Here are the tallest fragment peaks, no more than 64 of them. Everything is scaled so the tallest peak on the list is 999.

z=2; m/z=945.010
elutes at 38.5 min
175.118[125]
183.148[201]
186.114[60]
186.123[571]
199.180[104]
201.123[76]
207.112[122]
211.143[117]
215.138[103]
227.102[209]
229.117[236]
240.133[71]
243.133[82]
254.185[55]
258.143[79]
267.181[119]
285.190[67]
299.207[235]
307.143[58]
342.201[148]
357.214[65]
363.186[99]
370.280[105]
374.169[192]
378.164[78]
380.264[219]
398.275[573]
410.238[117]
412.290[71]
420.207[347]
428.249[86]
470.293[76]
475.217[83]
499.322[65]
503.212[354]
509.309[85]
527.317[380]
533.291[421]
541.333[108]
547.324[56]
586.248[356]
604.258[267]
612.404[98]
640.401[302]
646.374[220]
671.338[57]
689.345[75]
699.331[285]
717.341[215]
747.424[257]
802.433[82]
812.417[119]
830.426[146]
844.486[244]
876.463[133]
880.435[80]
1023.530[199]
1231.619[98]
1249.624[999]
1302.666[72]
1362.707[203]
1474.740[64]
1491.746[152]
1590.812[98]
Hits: {"IGKVELPEFETILGSEK": "firm, 99%"}
Modified residues: none
Share of listed intensity explained: 76%
Bond coverage: 11 of 16
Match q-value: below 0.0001
From protein: RNA methyltransferase, TrmA family (Fjoh_2500, A5FGZ1)
Location: 111-127
Measured neutral mass: 1888.005 Da
Order not shown by the fragments: I1-K3, P7-E8, S15-K17
Matched peaks: int. LP-CO = 183.148 | int. GK = 186.123 | int. VE-CO = 201.123 | int. LP = 211.143 | int. TI = 215.138 | int. PE = 227.102 | int. VE = 229.117 | int. EL = 243.133 | y2-H2O = 258.143 | int. GKV = 285.190 | b3 = 299.207 | int. VEL = 342.201 | int. KVE = 357.214 | y3 = 363.186 | a4 = 370.280 | int. PEF = 374.169 | int. FET = 378.164 | b4-H2O = 380.264 | b4 = 398.275 | y4 = 420.207 | int. KVEL = 470.293 | a5 = 499.322 | int. PEFE = 503.212 | b5-H2O = 509.309 | b5 = 527.317 | y5 = 533.291 | int. PEFET = 604.258 | a6 = 612.404 | b6 = 640.401 | y6 = 646.374 | int. PEFETI = 717.341 | y7 = 747.424 | y8 = 876.463 | y9 = 1023.530 | y11-H2O = 1231.619 | y11 = 1249.624 | y12 = 1362.707 | y13-NH3 = 1474.740 | y13 = 1491.746 | y14 = 1590.812

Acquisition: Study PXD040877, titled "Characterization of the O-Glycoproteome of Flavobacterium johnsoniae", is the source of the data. The biological source of the sample is Flavobacterium johnsoniae UW101. The sample: strain: UW101; material: soluble fraction; extract: SDS-PAGE gel bands, trypsin digest. Digestion of the proteins employed trypsin. Instrument = Orbitrap Fusion Lumos.